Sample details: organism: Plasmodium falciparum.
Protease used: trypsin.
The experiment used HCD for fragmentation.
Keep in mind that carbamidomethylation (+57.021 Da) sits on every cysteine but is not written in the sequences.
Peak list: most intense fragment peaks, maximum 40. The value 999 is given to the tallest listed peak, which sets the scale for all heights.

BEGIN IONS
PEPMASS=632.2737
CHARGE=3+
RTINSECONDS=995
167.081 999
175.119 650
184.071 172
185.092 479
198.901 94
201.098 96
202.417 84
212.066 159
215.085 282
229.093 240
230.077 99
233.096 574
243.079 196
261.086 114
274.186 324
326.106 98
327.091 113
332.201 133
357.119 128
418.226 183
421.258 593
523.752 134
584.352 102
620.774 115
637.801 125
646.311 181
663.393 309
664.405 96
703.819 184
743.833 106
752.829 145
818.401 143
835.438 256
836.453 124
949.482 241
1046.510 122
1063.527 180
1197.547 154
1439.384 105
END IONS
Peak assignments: 175.119 (y1), 274.186 (y2), 421.258 (y3), 663.393 (y5), 332.201 (y5^2), 835.438 (y7), 418.226 (y7^2), 949.482 (y8), 1063.527 (y9), 646.311 (y11^2), 703.819 (y12^2), 261.086 (b2), 818.401 (y7-NH3), 1046.510 (y9-NH3), 523.752 (y9-NH3^2), 637.801 (y11-NH3^2), 243.079 (b2-H2O), 357.119 (b3-H2O), 233.096 (a2), 201.098 (internal NN-CO), 229.093 (internal NN), 230.077 (internal ND)
Possible peptides:
#1 EMNNDNNNNGDNKFVR (99%)
PTMs: none
Elemental formula: C74H115N27O30S
Mass error: -1.6 ppm
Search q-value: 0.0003
Order not shown by the fragments: E1-M2, G10-D11, N12-K13